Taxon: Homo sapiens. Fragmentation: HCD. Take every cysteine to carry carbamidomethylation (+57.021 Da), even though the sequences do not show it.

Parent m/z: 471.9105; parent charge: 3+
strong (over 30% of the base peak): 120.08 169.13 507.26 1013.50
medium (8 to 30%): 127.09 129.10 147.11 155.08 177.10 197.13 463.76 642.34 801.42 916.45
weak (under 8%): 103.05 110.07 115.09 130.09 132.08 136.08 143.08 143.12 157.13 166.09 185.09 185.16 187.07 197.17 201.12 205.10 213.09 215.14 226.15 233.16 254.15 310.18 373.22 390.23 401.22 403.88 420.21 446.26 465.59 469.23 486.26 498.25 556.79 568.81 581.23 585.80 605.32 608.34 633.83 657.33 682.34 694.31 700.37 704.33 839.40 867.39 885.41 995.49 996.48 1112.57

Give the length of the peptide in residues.
A total of 12 residues.

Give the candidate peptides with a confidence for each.
FGPVPDTARYYK
Posterior probability: 99%

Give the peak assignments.
120.08 is imm. F, 507.26 is y8^2, 169.13 is int PV-28, 1013.50 is y8, 155.08 is int GP, 129.10 is y1-18, 801.42 is y6, 127.09 is int GP-28, 197.13 is int PV, 147.11 is y1, 177.10 is a2, 916.45 is y7, 498.25 is y8-18^2, 205.10 is b2, 130.09 is y1-17, 136.08 is imm. Y, 401.22 is b4, 213.09 is int PD, 556.79 is y9^2, 185.09 is int PD-28, 633.83 is y11^2, 254.15 is int GPV, 700.37 is y5, 403.88 is y10^3, 704.33 is int PDTARY, 996.48 is y8-17, 1112.57 is y9, 995.49 is y8-18, 605.32 is y10^2, 310.18 is y2, 373.22 is a4